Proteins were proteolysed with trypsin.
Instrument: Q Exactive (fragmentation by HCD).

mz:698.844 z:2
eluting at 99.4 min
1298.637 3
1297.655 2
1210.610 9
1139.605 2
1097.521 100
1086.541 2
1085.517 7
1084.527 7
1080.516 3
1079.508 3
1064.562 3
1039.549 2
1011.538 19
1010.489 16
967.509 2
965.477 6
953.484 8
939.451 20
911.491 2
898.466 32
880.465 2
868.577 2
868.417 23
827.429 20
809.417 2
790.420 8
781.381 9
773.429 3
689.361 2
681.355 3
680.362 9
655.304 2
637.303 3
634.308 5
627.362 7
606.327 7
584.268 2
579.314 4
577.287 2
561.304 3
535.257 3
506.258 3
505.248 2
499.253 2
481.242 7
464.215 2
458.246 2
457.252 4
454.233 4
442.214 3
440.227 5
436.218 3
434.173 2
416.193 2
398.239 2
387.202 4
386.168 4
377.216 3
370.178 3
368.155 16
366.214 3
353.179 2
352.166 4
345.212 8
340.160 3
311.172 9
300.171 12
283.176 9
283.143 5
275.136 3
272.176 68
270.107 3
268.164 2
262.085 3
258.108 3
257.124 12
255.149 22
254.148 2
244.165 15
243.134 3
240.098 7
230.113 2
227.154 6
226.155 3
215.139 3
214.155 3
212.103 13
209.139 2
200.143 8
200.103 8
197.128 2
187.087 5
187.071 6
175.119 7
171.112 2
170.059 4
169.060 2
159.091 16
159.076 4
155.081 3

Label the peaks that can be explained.
- 175.12: y1 +R
- 377.22: y3 +TT
- 506.26: y4 +E
- 634.31: y5 +Q
- 781.38: y6 +F
- 868.42: y7 +S
- 939.45: y8 +A
- 1010.49: y9 +A
- 1097.52: y10 +S
- 1210.61: y11 +I
- 300.17: b2 +WI
- 387.20: b3 +S
- 458.25: b4 +A
- 1079.51: y10-H2O
- 440.23: b4-H2O
- 272.18: a2
- 159.08: int. SA
- 212.10: int. SAA-H2O
- 230.11: int. SAA
- 240.10: int. QE-H2O
- 258.11: int. QE
- 159.09: imm. W
- 1080.52: y10-H2O isotope

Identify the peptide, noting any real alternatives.
WISAASFQETTR
Probability correct: 0.99
Other candidates: none

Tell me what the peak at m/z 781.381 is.
At m/z 781.381: y6, corresponding to the last 6 residues (FQETTR), charge 1+.

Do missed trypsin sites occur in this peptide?
No.

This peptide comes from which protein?
DNA-directed RNA polymerase subunit beta' (rpoC, O67763), residues 1504 to 1515.

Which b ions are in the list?
b2, b3 and b4.